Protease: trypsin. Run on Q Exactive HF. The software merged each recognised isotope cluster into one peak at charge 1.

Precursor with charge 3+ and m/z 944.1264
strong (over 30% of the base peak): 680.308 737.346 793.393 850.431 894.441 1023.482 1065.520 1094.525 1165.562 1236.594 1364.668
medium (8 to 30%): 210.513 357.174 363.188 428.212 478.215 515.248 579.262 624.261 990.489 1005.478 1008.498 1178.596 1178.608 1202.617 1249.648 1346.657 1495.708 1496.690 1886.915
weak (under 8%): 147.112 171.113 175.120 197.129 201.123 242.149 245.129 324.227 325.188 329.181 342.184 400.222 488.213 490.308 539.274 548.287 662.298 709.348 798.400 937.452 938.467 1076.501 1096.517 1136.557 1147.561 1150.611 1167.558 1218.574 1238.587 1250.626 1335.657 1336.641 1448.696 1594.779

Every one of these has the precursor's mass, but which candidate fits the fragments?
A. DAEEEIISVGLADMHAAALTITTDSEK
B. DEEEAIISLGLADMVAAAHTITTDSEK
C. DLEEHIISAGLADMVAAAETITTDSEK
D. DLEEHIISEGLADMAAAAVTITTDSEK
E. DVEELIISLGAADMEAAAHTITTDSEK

It is C, DLEEHIISAGLADMVAAAETITTDSEK.

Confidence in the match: almost certain, 99%
Explained peaks:
147.112 y(1)
363.188 y(3)
478.215 y(4)
579.262 y(5)
680.308 y(6)
793.393 y(7)
894.441 y(8)
1023.482 y(9)
1094.525 y(10)
1165.562 y(11)
1236.594 y(12)
1335.657 y(13)
624.261 b(5)
737.346 b(6)
850.431 b(7)
1008.498 b(9)
1065.520 b(10)
1178.608 b(11)
1249.648 b(12)
1364.668 b(13)
1495.708 b(14)
1594.779 b(15)
662.298 y(6)-18
1005.478 y(9)-18
1076.501 y(10)-18
1218.574 y(12)-18
1448.696 y(14)-18
990.489 b(9)-18
1346.657 b(13)-18
201.123 a(2)
709.348 a(6)
1150.611 a(11)
171.113 internal-GL
242.149 internal-AGL
329.181 internal-ISAG
357.174 internal-GLAD